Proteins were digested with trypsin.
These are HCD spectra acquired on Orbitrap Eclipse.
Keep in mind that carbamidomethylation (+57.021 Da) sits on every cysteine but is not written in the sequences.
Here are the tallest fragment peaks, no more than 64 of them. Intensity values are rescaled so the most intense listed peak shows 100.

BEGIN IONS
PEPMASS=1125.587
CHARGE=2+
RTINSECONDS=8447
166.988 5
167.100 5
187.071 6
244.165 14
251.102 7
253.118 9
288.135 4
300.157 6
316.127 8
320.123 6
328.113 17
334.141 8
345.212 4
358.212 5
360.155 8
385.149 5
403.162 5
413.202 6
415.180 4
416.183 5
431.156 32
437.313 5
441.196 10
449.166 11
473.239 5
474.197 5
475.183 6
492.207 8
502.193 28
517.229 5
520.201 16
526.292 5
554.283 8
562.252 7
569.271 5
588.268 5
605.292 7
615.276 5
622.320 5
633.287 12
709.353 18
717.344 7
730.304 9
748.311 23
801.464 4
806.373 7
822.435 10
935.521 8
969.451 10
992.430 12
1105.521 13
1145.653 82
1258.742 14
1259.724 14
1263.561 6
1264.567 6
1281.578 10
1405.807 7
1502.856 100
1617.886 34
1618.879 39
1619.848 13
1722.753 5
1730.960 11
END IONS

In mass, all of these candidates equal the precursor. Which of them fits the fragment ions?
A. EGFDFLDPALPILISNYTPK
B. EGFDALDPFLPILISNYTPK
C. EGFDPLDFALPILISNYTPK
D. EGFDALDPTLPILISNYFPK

Select B (EGFDALDPFLPILISNYTPK).

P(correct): 0.99
Labelled peaks: b2 (187.07), y2 (244.17), internal-DAL (300.16), b3-H2O (316.13), internal-GFD (320.12), b3 (334.14), y3 (345.21), internal-PFL (358.21), internal-DPF (360.16), internal-DALD (415.18), b4-H2O (431.16), internal-LPIL (437.31), b4 (449.17), internal-LDPF (473.24), a5 (492.21), b5-H2O (502.19), b5 (520.20), y5-NH3 (605.29), b6-H2O (615.28), y5 (622.32), b6 (633.29), y6 (709.35), b7-H2O (730.30), b7 (748.31), y7 (822.44), y8 (935.52), b9 (992.43), b10 (1105.52), y10 (1145.65), y11 (1258.74), y12 (1405.81), y13 (1502.86), y14 (1617.89), y14 M+1 (1618.88), y15 (1730.96)